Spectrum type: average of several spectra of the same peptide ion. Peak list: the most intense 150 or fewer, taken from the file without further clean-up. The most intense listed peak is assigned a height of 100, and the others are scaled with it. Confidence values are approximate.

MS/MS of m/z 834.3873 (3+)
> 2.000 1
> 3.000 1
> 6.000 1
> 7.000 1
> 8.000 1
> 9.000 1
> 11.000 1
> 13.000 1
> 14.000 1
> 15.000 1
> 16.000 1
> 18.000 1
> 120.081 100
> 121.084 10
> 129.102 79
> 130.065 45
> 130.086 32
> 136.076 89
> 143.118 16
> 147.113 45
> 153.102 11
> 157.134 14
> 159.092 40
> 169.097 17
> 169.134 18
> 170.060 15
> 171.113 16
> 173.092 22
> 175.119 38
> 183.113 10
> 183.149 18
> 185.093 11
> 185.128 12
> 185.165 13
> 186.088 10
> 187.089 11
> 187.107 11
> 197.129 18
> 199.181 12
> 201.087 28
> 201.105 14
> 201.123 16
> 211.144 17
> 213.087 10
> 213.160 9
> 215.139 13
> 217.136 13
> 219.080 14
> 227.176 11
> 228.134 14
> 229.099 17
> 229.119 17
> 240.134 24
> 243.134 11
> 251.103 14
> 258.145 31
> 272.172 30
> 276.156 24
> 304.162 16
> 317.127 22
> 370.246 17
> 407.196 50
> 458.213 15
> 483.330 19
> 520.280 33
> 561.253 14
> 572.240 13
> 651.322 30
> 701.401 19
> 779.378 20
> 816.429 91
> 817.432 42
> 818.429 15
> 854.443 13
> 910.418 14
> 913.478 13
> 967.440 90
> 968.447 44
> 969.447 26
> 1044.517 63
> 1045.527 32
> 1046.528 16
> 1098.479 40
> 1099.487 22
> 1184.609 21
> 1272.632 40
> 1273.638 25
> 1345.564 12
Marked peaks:
y1 +K	147.11
y2 +E	276.16
y3 +M	407.20
y4 +L	520.28
y5 +M	651.32
y6 +Q	779.38
y7 +M	910.42
y8 +G	967.44
y9 +M	1098.48
b3 +KLQ	370.25
b4 +L	483.33
b6 +SM	701.40
b7 +D	816.43
b8 +P	913.48
b9 +M	1044.52
b11 +LD	1272.63
y1-H2O	129.10
y1-NH3	130.09
y2-H2O	258.15
internal LS-H2O	183.11
internal DP-CO	185.09
internal PM-CO	201.11
internal LS	201.12
internal DP	213.09
internal SM	219.08
internal PM	229.10
internal LD	229.12
internal GMQ	317.13
b7 M+1	817.43
b7 M+2	818.43
y8 M+1	968.45
y8 M+2	969.45
b9 M+1	1045.53
b9 M+2	1046.53
y9 M+1	1099.49
b11 M+1	1273.64
Best match: KLQLSMDPMLDMMGMQMLMEK
Probability: 99%
PTMs: none
Elemental formula: C104H181N25O31S7
Intensity explained: 57%
Bond coverage: 16 of 20
Organism: Escherichia coli
Residues the ladder does not order: K1-Q3, S5-M6, L10-D11

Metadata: Sample species: Escherichia coli. Fragmentation was carried out by HCD.